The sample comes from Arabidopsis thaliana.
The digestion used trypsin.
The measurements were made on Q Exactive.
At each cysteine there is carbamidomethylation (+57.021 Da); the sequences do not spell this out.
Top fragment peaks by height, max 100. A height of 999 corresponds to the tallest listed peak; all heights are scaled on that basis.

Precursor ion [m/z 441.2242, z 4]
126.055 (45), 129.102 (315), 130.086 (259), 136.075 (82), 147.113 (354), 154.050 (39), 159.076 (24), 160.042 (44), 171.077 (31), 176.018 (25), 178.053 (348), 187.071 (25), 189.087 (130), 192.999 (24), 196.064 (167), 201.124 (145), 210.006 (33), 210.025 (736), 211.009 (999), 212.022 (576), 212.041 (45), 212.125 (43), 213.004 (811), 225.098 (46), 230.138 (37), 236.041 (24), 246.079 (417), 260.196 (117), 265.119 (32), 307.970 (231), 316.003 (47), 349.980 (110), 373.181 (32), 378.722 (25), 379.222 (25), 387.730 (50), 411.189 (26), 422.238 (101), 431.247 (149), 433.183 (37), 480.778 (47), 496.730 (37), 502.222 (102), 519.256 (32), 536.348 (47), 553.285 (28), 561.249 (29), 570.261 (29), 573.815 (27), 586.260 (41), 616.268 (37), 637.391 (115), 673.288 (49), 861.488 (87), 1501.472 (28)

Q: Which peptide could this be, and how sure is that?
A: SERENGEVSHTYIIK
Confidence: confident, 99%

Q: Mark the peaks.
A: 147.113 (y1), 260.196 (y2), 536.348 (y4), 637.391 (y5), 387.730 (y6^2), 861.488 (y7), 431.247 (y7^2), 480.778 (y8^2), 573.815 (y10^2), 373.181 (b3), 502.222 (b4), 616.268 (b5), 673.288 (b6), 129.102 (y1-H2O), 130.086 (y1-NH3), 378.722 (y6-H2O^2), 379.222 (y6-NH3^2), 422.238 (y7-H2O^2), 189.087 (a2), 136.075 (imm. Y)

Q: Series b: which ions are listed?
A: b3, b4, b5 and b6.

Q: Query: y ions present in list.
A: y1, y2, y4, y5, y6, y7, y8 and y10.